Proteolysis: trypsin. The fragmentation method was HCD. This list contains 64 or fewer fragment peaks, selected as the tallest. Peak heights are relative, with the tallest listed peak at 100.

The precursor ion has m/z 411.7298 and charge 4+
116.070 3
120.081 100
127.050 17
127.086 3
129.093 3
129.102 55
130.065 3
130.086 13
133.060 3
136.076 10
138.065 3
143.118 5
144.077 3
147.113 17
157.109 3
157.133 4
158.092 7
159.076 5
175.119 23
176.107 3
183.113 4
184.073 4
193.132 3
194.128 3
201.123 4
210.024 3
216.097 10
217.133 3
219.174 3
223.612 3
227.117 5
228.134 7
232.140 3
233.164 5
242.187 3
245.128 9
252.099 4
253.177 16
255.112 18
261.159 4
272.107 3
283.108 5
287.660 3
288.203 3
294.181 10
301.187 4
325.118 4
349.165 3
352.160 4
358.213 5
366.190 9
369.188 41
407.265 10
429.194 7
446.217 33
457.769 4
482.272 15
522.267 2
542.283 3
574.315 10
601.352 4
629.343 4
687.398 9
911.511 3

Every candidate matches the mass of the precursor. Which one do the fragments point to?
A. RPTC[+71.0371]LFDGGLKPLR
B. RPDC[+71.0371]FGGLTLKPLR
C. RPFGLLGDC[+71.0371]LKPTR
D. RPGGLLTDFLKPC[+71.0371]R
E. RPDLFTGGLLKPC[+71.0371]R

Choice E, RPDLFTGGLLKPC[+71.0371]R. The b and y ions that match come to 3 for A, 4 for B, 1 for C, 7 for D and 11 for E.

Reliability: 0.90
Peak annotations: {"120.081": "Imm-F", "157.109": "y_1-H2O", "158.092": "y_1-NH3", "159.076": "internal-TG", "175.119": "y_1", "216.097": "internal-TGG", "223.612": "y_3++", "228.134": "internal-GGL", "233.164": "internal-LF-CO", "242.187": "internal-LK", "261.159": "internal-LF", "272.107": "internal-PC[+71.0371]", "287.660": "y_4++", "349.165": "y_2", "352.160": "b_3-NH3", "369.188": "b_3", "429.194": "y_3-NH3", "446.217": "y_3", "457.769": "y_8++", "482.272": "b_4", "574.315": "y_4", "629.343": "b_5", "687.398": "y_5"}